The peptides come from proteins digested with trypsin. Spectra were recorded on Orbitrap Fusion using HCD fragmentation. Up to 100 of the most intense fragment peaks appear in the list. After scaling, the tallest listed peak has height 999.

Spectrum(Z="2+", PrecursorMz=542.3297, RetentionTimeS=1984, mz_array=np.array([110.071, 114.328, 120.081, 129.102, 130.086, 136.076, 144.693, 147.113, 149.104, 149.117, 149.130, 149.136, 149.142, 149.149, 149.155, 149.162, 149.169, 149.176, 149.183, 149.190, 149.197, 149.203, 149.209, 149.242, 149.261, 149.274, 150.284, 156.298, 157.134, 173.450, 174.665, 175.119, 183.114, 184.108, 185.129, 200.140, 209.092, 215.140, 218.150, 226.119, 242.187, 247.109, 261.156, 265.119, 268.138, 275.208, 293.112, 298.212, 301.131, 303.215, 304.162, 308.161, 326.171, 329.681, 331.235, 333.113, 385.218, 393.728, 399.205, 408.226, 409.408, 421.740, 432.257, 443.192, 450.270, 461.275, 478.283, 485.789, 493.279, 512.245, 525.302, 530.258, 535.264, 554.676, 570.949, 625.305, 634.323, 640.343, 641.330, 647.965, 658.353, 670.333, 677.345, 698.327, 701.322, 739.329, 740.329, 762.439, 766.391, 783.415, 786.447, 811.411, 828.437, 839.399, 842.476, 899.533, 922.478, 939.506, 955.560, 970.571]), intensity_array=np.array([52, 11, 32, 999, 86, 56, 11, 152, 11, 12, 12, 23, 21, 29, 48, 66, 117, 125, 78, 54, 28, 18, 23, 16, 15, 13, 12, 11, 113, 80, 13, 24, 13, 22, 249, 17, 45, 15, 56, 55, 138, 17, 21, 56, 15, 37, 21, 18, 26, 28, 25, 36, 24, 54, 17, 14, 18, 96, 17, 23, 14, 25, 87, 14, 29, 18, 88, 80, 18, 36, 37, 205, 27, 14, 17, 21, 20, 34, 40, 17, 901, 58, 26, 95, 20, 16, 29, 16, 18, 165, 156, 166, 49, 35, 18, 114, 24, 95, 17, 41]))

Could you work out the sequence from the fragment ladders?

Charge 2+ and m/z 542.3297 put the neutral mass of the precursor at 1082.645 Da.

The y ladder begins at 19.018 (water plus a proton) and is read from the C-terminus:
y1 147.113: +128.095 = K
y2 303.215: +156.102 = R
y3 432.257: +129.042 = E
y5 658.353: +226.096 = a mass that would fit E + P
y6 786.447: +128.094 = K
y7 899.533: +113.086 = L/I
y8 970.571: +71.038 = A
From: last y ion; to: whole peptide (MH+); difference: 113.08 = L/I

The b ions, taken from the N-terminus, build up from a proton (1.007):
b2 185.129: +184.122 = a mass that would fit A + L/I
b3 298.212: +113.083 = L/I

What the steps support is LALK(226.096 Da)ERK; they leave the rest open. I and L are not distinguished.

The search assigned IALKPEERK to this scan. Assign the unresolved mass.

The gap of 226.096 is PE, calculated 226.095.
Calculated mass 1082.645 Da; observed 1082.645 Da.

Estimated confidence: secure, 99%
Explained peaks: 129.102 [y1-H2O] | 658.353 [y5] | 185.129 [b2] | 786.447 [y6] | 147.113 [y1] | 899.533 [y7] | 157.134 [a2] | 393.728 [y6²⁺] | 432.257 [y3] | 130.086 [y1-NH3] | 485.789 [y8²⁺] | 329.681 [y5²⁺] | 970.571 [y8] | 641.330 [y5-NH3] | 512.245 [PEER internal] | 640.343 [y5-H2O] | 450.270 [y7²⁺] | 303.215 [y2] | 298.212 [b3] | 385.218 [y6-NH3²⁺]